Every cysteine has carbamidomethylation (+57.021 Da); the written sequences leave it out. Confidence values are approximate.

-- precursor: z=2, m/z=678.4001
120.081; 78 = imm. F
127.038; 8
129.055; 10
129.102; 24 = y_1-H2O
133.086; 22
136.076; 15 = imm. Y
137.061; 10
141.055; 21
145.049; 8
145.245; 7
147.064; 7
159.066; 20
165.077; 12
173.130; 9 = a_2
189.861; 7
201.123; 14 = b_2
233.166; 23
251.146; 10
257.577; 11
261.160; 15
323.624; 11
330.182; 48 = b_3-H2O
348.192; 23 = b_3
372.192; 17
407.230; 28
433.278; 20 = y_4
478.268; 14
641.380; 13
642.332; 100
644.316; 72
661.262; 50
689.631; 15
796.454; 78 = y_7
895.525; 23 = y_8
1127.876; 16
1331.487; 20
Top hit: LSFLVSYIASKK
Conf.: 0.90
Also possible: none close
Formula: C65H106N14O17
Theoretical neutral mass: 1354.7860 Da
Precursor mass error: -0.3 ppm
Share of listed intensity explained: 38%
Bonds covered: 5 of 11
Source protein: Glutamine--tRNA ligase (QARS1, P47897)
Residues: 69-80
Stretches of unproven order: L1-S2, S6-I8, A9-K12

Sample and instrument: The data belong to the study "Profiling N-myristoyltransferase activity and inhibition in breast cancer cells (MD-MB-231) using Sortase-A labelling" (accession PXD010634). Material from Homo sapiens was analysed. The sample: strain: MDA-MB-231; material: cell lysate; treatment: IMP-1088 (NMT inhibitor); dose: 100 nM; time: 24 h; medium: low-glucose DMEM with 10% FBS; extract: no SrtA control, biotin peptide enrichment. Protease used: trypsin. Fragment spectra were generated by HCD and measured on Q Exactive.